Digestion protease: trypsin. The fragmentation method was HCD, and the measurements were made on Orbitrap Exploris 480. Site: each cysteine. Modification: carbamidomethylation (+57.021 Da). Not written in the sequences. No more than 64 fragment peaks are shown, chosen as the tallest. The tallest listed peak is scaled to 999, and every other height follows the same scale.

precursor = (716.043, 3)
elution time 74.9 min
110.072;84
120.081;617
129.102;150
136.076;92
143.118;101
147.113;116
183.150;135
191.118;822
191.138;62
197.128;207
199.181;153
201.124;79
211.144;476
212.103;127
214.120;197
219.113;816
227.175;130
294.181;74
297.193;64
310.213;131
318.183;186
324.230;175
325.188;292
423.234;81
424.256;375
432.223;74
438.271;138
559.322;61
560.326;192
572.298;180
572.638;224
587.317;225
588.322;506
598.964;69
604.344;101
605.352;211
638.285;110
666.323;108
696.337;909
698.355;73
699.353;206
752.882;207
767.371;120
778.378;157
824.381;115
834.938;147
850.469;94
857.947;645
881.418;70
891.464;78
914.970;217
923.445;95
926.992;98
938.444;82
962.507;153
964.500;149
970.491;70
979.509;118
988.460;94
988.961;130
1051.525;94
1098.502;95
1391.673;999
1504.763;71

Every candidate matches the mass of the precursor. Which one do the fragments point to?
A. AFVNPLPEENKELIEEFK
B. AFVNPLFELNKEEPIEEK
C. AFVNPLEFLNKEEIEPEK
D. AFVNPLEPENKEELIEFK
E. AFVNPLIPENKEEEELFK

E fits best.

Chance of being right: 0.99
Annotated peaks: 147.113 = y1; 294.181 = y2; 923.445 = y7; 1051.525 = y8; 1391.673 = y11; 696.337 = y11²⁺; 1504.763 = y12; 752.882 = y12²⁺; 857.947 = y14²⁺; 914.970 = y15²⁺; 964.500 = y16²⁺; 219.113 = b2; 318.183 = b3; 432.223 = b4; 129.102 = y1-H2O; 191.118 = a2; 183.150 = internal PL-CO; 199.181 = internal LI-CO; 211.144 = internal PL; 212.103 = internal NP; 214.120 = internal VN; 227.175 = internal LI; 324.230 = internal PLI; 325.188 = internal NPL; 424.256 = internal VNPL; 438.271 = internal NPLI; 120.081 = imm F